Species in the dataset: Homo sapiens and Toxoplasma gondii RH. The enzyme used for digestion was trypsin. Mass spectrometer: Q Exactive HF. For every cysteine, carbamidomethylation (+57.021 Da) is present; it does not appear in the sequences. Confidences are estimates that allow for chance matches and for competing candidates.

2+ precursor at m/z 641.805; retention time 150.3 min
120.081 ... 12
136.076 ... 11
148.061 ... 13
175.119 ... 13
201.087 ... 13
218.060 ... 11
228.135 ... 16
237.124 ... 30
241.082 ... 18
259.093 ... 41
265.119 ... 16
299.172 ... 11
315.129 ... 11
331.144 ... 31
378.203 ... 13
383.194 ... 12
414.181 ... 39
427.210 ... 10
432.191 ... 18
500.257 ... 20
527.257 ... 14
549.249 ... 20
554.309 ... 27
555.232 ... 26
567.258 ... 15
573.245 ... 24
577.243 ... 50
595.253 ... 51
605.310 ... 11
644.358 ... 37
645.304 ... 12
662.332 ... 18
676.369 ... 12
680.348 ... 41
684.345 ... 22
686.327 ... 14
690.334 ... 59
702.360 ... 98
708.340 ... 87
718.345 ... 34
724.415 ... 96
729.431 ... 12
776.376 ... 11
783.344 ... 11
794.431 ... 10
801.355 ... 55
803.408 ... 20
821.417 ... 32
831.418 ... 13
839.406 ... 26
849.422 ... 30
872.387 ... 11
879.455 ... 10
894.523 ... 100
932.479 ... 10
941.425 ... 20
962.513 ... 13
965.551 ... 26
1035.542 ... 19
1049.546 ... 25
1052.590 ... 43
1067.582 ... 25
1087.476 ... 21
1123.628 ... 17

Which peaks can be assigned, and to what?
immonium Y (136.076), y1 (148.061), b2 (218.060), y2-18 (259.093), int(LNA) (299.172), int(NAE) (315.129), b3 (331.144), int(LTY) (378.203), b4-18 (414.181), b4 (432.191), a5 (567.258), b5-18 (577.243), b5 (595.253), a6 (680.348), b6-18 (690.334), b6 (708.340), b7-18 (803.408), b7 (821.417)

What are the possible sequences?
- CGLTYILNAEE (0.99)

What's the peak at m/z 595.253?
m/z 595.253, ion b5, the first 5 residues (CGLTY), charge 1+.